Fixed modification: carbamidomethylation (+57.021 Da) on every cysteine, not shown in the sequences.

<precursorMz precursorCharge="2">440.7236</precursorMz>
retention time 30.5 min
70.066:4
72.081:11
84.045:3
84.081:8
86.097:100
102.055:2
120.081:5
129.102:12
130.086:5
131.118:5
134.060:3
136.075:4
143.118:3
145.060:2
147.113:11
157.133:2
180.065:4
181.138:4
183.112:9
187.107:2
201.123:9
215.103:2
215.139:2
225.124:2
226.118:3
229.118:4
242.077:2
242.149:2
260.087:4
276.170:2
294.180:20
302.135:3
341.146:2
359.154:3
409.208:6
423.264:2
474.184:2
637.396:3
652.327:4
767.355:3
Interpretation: LDGSVDFK (near certain)
Modified residues: none
Molecular formula: C39H61N9O14
Calculated monoisotopic mass: 879.4338 Da
Precursor error: -1.3 ppm
Bond coverage: 5 of 7
Protein match: Fibrinogen gamma chain (FGG, P02679)
Position in protein: 224-231
Taxon: Homo sapiens
Residues whose order the peaks leave open: G3-V5
Labelled peaks: imm. V = 72.081, imm. K-17 = 84.081, imm. L/I = 86.097, imm. F = 120.081, y1-18 = 129.102, y1-17 = 130.086, internal GS = 145.060, y1 = 147.113, internal SV = 187.107, a2 = 201.123, internal VD = 215.103, b2 = 229.118, internal DGS-18 = 242.077, internal DGS = 260.087, y2-18 = 276.170, y2 = 294.180, internal SVD = 302.135, internal DGSV = 359.154, y3 = 409.208, y6 = 652.327, y7 = 767.355

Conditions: Taxon: Homo sapiens. Conditions of this sample: material: skin, inner arm (sun-protected). The proteins had been digested by trypsin. Instrument: LTQ Orbitrap Velos.